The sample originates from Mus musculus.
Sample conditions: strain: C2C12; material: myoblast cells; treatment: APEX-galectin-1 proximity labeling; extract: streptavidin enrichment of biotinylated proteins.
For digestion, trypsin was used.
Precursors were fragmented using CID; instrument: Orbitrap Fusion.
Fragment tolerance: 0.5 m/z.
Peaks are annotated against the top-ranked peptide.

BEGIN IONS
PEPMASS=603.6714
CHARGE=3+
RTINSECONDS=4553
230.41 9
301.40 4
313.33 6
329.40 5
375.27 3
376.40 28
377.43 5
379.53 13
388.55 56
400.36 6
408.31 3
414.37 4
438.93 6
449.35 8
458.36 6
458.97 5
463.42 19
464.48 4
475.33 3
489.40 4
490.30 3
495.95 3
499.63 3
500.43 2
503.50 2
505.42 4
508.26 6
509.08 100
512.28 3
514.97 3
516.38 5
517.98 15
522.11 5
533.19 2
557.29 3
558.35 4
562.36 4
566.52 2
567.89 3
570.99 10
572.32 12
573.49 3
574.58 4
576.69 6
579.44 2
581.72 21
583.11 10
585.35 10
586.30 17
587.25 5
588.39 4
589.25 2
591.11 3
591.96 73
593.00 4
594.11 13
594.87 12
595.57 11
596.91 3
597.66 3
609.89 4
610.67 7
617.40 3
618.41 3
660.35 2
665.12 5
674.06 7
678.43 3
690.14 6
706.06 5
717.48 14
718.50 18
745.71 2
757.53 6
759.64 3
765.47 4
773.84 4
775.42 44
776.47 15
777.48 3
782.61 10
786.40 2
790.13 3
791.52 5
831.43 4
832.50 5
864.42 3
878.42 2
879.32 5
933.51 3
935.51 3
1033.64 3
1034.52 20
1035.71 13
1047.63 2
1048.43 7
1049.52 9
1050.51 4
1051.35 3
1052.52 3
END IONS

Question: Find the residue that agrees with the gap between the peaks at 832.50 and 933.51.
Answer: Gap 101.01: threonine (T), residue mass 101.05.

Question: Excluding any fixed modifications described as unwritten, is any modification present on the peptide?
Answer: Yes, the peptide bears a TMT 6/10/11-plex tag on the N-terminus and a TMT 6/10/11-plex tag on K13.

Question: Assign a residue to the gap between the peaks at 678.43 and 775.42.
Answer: The residue mass of proline (P) is 97.05, which matches the gap of 96.99.

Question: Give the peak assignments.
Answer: 376.40 y1 +K[TMT6plex]; 463.42 y2 +S; 678.43 y4 +SQ; 775.42 y5 +P; 388.55 y5(2+); 832.50 b6; 933.51 b7 +T; 1034.52 b8 +T; 517.98 b8(2+); 509.08 b8-H2O(2+); 717.48 b12(2+) or a5; 377.43 y1+i; 464.48 y2+i; 776.47 y5+i; 1035.71 b8+i

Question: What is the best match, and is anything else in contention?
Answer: [TMT6plex]-AETTLSTTPSQSK[TMT6plex]
Chance of being right: 0.99

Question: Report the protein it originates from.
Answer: CXADR-like membrane protein (Clmp, Q8R373), residues 356 to 368.